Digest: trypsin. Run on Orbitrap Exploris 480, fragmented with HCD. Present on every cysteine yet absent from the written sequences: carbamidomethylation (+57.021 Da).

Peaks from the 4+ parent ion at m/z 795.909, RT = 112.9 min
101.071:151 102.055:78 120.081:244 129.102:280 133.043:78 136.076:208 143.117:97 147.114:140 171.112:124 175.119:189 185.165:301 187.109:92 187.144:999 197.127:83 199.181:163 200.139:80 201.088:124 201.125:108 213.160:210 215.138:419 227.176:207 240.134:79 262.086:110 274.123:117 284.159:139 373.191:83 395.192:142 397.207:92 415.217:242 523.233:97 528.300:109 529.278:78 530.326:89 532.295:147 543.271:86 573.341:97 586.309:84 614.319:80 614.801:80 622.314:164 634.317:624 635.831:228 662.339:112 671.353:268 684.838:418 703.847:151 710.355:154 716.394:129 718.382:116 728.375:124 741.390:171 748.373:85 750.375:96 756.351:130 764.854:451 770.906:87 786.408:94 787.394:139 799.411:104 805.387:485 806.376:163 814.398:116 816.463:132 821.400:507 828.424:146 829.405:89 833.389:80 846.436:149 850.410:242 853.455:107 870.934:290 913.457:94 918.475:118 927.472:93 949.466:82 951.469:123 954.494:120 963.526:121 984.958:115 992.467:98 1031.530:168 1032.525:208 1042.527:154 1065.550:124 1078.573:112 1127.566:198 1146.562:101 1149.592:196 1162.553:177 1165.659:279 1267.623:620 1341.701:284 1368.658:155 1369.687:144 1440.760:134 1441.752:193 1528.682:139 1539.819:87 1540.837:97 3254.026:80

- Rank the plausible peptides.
  TIEAIEAAKDIDAVVICTPTDTHADLIER
Match confidence: high, 99%
Also possible: none found

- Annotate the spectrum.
  175.119 = y1 | 530.326 = y4 | 716.394 = y6 | 853.455 = y7 | 954.494 = y8 | 1267.623 = y11 | 634.317 = y11^2 | 1368.658 = y12 | 684.838 = y12^2 | 1528.682 = y13 | 764.854 = y13^2 | 821.400 = y14^2 | 870.934 = y15^2 | 1127.566 = y20^2 | 215.138 = b2 | 415.217 = b4 | 528.300 = b5 | 728.375 = b7 | 799.411 = b8 | 1042.527 = b10 | 635.831 = b12^2 | 1341.701 = b13 | 671.353 = b13^2 | 1440.760 = b14 | 1539.819 = b15 | 756.351 = y13-17^2 | 197.127 = b2-18 | 397.207 = b4-18 | 662.339 = b13-18^2 | 187.144 = a2 | 143.117 = internal AV-28 | 171.112 = internal AV | 185.165 = internal VI-28 | 199.181 = internal LI-28 | 200.139 = internal AK | 201.088 = internal EA | 213.160 = internal VI | 227.176 = internal LI | 262.086 = internal CT | 274.123 = internal IC | 373.191 = internal VIC | 102.055 = imm. E | 133.043 = imm. C(cam) | 1441.752 = b14 13C

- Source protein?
  Inositol 2-dehydrogenase (idhA, Q1MD66, Rhizobium johnstonii), residues 53 to 81; it is shared, with other genes numbering 9.